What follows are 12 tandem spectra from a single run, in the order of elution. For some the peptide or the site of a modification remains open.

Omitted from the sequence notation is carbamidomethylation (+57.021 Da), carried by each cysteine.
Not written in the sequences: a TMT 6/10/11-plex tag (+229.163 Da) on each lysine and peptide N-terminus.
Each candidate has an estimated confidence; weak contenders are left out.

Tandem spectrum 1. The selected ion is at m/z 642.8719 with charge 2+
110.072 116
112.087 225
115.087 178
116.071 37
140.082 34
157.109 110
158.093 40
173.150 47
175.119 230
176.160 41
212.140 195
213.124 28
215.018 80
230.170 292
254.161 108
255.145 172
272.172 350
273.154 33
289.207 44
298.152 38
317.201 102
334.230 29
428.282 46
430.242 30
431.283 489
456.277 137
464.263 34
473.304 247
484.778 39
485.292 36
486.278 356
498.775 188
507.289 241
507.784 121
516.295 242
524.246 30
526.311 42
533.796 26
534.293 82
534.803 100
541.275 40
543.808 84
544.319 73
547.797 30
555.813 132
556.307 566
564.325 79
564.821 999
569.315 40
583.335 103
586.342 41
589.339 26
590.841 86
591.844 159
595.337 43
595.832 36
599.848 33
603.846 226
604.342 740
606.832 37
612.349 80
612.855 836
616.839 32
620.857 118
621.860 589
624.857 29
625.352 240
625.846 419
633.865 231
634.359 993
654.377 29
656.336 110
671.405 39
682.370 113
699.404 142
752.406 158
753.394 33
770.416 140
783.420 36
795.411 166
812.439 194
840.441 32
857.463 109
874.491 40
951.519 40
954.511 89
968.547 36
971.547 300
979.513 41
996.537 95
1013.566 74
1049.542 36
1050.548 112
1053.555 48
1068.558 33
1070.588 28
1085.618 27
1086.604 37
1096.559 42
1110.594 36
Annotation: nothing assigned
Rank 1: unidentified

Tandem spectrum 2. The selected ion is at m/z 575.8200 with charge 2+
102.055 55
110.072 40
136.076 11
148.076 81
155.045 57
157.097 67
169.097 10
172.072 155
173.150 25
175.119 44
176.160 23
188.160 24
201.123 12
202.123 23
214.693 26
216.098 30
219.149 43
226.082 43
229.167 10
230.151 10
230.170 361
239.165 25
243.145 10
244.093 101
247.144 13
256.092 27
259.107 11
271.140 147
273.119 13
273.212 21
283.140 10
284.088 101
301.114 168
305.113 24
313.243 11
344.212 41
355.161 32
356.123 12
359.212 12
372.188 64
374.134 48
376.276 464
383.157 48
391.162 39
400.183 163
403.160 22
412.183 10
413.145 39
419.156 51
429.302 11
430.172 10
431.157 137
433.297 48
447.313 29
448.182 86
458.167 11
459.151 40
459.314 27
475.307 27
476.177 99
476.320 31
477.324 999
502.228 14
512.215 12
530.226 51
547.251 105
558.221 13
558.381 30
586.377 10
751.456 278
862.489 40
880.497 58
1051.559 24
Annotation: nothing assigned
Rank 1: none found

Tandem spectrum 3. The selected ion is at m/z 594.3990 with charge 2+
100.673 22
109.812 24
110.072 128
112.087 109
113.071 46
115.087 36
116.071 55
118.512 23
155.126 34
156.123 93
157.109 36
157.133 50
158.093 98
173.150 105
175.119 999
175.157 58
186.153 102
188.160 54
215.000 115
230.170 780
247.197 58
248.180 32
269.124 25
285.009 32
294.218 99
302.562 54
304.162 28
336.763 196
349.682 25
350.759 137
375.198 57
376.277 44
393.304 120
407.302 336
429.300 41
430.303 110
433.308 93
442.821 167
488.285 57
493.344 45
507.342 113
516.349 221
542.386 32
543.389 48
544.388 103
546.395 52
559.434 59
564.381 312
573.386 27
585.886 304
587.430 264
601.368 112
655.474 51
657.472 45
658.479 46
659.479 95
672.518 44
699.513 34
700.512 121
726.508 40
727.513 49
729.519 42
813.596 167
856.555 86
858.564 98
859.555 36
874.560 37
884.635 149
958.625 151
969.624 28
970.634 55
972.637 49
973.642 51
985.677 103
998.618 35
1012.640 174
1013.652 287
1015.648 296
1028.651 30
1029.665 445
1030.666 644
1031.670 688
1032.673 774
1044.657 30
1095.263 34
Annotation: nothing assigned
Rank 1: unknown

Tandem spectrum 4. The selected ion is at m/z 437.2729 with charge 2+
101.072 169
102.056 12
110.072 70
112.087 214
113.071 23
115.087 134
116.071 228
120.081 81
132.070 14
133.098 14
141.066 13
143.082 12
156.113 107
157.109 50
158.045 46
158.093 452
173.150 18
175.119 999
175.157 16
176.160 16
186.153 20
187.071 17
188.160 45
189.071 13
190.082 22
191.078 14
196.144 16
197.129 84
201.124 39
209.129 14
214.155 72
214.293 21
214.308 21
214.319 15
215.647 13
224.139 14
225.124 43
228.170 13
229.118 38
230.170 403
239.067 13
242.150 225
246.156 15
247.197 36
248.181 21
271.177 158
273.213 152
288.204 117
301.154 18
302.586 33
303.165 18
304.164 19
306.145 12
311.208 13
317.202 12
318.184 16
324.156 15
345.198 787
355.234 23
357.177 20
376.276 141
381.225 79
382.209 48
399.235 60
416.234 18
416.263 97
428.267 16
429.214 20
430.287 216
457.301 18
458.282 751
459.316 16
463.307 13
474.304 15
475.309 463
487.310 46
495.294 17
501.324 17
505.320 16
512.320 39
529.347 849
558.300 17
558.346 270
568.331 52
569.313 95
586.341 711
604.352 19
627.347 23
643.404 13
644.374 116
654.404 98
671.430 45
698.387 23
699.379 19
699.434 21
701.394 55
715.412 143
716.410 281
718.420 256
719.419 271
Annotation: nothing assigned
Rank 1: unassigned

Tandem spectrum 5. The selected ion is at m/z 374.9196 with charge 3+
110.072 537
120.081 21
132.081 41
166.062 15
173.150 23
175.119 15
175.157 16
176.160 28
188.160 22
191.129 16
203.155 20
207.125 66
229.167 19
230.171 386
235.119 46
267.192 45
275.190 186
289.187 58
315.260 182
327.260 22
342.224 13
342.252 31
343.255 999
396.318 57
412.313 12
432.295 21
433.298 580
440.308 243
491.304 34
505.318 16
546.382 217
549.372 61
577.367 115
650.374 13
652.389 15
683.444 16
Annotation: nothing assigned
Rank 1: no reliable match

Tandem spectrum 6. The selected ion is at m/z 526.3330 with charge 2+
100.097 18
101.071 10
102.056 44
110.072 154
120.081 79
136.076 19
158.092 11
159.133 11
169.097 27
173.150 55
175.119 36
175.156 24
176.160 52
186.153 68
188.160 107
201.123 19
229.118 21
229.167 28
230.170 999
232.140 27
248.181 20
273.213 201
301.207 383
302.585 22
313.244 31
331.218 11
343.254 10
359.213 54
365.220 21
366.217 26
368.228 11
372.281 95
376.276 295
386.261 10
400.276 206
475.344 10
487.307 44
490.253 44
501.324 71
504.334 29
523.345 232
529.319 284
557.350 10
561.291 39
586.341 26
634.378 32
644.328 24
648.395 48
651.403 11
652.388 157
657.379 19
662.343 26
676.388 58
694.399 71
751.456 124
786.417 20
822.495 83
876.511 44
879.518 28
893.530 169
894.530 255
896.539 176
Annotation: nothing assigned
Rank 1: none found

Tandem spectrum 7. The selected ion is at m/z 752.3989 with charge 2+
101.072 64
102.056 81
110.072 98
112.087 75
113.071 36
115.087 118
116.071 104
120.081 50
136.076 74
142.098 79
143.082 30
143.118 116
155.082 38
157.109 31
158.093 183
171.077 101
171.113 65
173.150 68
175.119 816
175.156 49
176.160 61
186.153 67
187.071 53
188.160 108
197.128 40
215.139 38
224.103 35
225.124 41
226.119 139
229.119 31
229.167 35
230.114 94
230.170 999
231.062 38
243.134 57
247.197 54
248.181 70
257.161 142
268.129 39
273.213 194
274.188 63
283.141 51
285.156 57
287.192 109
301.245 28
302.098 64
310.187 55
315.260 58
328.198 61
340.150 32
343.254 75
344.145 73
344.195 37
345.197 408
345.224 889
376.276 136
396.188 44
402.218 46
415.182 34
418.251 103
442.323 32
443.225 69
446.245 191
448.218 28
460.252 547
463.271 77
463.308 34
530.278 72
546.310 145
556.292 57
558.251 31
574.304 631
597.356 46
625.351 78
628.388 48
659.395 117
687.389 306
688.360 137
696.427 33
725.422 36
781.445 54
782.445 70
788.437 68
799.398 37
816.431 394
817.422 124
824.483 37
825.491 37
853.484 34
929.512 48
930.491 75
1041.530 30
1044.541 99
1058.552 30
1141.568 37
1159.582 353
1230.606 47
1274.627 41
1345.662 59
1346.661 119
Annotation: nothing assigned
Rank 1: no peptide assigned

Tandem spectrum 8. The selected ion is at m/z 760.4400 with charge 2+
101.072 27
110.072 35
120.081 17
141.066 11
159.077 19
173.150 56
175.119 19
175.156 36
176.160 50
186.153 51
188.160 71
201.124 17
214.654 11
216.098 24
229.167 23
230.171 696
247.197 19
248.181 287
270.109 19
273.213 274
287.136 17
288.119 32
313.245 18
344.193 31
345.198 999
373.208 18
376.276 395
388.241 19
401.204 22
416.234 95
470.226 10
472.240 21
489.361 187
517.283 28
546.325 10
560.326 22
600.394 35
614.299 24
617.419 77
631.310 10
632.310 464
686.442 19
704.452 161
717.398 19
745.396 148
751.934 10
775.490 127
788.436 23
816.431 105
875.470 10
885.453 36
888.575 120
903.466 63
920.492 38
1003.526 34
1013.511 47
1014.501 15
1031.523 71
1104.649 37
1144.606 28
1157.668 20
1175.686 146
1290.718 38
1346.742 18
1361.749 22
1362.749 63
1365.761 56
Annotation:
ion	m/z
y1 +K	376.276
y2 +I	489.361
y3 +Q	617.419
y4 +S	704.452
y8	1175.686
b1 +D	345.198
b5	816.431
b6 +S	903.466
b7 +Q	1031.523
b8 +I	1144.606
y3-NH3	600.394
y4-H2O	686.442
y8-H2O	1157.668
b6-H2O	885.453
b7-H2O	1013.511
b7-NH3	1014.501
a5	788.436
a6	875.470
a7	1003.526
precursor-NH3²⁺	751.934
int. SQ	216.098
int. QLET	472.240
immonium Q	101.072
tag ion	230.171
Rank 1: DQLETSQIK
Match probability: 0.30
Competing matches: DQLESTQIK, 0.05

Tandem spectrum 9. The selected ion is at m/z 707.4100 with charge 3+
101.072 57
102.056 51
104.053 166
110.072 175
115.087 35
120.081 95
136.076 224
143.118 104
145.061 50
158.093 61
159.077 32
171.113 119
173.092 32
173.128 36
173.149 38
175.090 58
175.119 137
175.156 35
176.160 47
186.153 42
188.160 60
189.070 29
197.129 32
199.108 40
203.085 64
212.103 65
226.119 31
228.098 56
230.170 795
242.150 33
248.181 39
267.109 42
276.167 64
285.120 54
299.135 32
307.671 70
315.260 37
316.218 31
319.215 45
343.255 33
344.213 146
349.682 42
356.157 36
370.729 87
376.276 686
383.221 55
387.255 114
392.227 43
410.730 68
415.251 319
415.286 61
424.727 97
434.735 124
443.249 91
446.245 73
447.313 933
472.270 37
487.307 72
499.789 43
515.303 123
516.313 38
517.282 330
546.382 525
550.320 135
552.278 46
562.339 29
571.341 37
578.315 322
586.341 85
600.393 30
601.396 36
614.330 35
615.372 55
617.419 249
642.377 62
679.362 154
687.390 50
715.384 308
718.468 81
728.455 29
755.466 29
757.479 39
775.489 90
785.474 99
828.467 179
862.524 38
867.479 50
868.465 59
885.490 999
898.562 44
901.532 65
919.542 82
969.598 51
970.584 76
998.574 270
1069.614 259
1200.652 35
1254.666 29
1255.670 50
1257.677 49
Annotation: nothing assigned
Rank 1: no confident match

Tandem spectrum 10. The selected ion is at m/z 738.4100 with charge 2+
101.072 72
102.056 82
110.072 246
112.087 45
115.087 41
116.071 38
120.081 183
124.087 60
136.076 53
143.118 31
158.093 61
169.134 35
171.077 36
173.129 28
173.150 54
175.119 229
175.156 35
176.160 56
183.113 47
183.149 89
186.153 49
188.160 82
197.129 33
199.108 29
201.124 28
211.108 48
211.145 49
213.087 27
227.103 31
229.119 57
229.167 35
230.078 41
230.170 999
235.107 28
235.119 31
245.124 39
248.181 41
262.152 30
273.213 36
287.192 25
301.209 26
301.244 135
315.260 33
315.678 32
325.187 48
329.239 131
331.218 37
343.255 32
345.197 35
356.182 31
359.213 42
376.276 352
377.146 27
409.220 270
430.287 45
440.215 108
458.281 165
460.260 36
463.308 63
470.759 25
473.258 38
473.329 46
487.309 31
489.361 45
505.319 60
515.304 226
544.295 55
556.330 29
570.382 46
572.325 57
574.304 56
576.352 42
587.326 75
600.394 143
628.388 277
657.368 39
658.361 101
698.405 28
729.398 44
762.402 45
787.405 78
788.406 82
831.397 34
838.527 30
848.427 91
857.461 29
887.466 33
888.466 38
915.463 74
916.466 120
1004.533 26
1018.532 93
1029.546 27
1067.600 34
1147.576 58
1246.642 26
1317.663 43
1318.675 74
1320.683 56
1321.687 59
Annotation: nothing assigned
Rank 1: no confident match

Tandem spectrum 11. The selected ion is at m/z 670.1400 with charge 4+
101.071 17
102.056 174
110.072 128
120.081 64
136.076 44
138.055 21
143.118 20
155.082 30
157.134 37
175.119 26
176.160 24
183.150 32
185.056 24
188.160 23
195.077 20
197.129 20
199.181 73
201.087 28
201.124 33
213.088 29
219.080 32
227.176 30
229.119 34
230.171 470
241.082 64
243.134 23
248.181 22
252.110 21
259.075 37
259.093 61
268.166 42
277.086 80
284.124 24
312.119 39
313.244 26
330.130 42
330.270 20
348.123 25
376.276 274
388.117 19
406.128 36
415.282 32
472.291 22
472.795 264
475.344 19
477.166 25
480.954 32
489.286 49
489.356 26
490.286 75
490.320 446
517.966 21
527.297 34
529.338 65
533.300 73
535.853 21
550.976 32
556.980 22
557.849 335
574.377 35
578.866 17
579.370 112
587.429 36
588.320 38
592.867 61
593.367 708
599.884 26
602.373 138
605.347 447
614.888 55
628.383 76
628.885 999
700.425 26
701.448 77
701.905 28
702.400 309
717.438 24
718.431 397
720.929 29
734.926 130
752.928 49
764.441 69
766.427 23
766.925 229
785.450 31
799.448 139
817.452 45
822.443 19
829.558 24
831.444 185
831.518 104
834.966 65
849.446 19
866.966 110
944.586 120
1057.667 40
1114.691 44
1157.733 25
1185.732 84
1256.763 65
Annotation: nothing assigned
Rank 1: unidentified

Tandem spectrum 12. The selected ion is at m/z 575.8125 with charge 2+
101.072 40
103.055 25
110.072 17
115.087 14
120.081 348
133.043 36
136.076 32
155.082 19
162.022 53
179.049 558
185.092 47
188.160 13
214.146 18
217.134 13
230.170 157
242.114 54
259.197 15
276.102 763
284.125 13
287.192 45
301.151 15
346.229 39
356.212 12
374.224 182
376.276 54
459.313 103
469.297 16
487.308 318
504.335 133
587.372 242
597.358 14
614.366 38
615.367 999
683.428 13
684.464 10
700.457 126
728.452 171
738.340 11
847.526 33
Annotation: nothing assigned
Rank 1: no reliable match

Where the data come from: Taxon: Mus musculus. Sample details: material: skeletal muscle. Digested with trypsin. Spectrometer: Q Exactive HF.